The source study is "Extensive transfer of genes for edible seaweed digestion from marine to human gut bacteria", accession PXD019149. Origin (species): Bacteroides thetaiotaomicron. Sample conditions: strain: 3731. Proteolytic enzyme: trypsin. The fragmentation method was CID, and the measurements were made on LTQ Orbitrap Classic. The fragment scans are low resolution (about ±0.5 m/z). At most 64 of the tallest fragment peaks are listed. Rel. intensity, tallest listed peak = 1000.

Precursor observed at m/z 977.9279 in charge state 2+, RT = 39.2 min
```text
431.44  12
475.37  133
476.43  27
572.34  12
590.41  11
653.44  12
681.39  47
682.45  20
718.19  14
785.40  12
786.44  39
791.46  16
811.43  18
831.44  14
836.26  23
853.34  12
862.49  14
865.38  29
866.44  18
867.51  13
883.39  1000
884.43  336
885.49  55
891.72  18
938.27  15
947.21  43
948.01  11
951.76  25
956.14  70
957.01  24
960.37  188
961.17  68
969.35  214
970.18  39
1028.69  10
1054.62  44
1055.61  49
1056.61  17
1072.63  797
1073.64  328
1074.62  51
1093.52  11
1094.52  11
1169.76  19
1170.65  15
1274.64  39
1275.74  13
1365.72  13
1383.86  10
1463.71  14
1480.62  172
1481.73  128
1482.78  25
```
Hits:
1. GVQGMGESDPIASNDTAAGR with a sodium ion in place of a proton (+21.982 Da) (unlocalised) [low]
Measured neutral mass: 1953.841 Da
Fragment annotation:
```text
431.44  12 "?"
475.37  133 "y5"
476.43  27 "y5+i"
572.34  12 "?"
590.41  11 "y6"
653.44  12 "?"
681.39  47 "b7"
682.45  20 "b7+i"
718.19  14 "?"
785.40  12 "?"
786.44  39 "?"
791.46  16 "y8"
811.43  18 "?"
831.44  14 "?"
836.26  23 "?"
853.34  12 "?"
862.49  14 "y9"
865.38  29 "b9-H2O"
866.44  18 "?"
867.51  13 "?"
883.39  1000 "b9"
884.43  336 "b9+i"
885.49  55 "?"
891.72  18 "?"
938.27  15 "?"
947.21  43 "?"
948.01  11 "?"
951.76  25 "?"
956.14  70 "?"
957.01  24 "?"
960.37  188 "?"
961.17  68 "?"
969.35  214 "precursor-H2O(2+)"
970.18  39 "?"
1028.69  10 "?"
1054.62  44 "y11-H2O"
1055.61  49 "y11-NH3"
1056.61  17 "y11-NH3+i"
1072.63  797 "y11"
1073.64  328 "y11+i"
1074.62  51 "?"
1093.52  11 "b11"
1094.52  11 "?"
1169.76  19 "?"
1170.65  15 "?"
1274.64  39 "y13"
1275.74  13 "y13+i"
1365.72  13 "?"
1383.86  10 "?"
1463.71  14 "?"
1480.62  172 "b15"
1481.73  128 "b15+i"
1482.78  25 "?"
```